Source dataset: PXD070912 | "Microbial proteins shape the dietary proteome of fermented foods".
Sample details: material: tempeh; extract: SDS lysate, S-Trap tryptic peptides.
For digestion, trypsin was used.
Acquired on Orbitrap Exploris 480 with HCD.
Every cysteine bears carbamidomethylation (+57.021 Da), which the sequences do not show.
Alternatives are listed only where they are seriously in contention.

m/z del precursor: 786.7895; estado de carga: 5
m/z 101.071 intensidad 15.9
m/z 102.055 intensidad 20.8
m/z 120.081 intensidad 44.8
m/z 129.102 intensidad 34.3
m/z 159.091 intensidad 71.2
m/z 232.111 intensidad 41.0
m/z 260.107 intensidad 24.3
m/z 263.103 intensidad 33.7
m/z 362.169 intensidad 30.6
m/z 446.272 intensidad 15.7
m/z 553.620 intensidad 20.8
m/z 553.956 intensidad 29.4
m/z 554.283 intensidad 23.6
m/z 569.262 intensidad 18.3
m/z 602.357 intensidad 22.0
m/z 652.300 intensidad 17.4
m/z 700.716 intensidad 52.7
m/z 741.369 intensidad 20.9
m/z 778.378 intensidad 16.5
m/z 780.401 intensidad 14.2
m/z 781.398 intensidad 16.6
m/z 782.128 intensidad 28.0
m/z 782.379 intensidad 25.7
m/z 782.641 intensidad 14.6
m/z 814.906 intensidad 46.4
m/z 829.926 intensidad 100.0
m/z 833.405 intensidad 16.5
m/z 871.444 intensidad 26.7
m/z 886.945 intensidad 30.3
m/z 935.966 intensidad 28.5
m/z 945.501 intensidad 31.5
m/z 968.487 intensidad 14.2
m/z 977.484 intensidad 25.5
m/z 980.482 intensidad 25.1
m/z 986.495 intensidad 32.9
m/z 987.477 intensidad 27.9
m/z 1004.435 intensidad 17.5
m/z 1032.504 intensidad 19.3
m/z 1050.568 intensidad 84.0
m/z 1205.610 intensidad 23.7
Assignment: NALKPDNRIESEGGFIETWNPNNKPFQCAGVALSR (confidence 90%)
Molecular formula: C171H265N51O54S | Intensity explained: 49% | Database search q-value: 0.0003 | Observed mass: 3928.911 Da | Order taken from the database: N1-G14, N22-K24, P25-A29, G30-V31, A32-R35
Ions assigned:
101.071: imm. Q
102.055: imm. E
120.081: imm. F
159.091: imm. W
446.272: y(4)
553.620: y(15)+++
553.956: y(15)+++ isotope
602.357: y(6)
741.369: b(14)++
781.398: y(14)++
814.906: b(15)++
829.926: y(15)++
871.444: b(16)++
886.945: y(16)++
935.966: b(17)++
977.484: b(18)-H2O++
986.495: b(18)++
1205.610: y(11)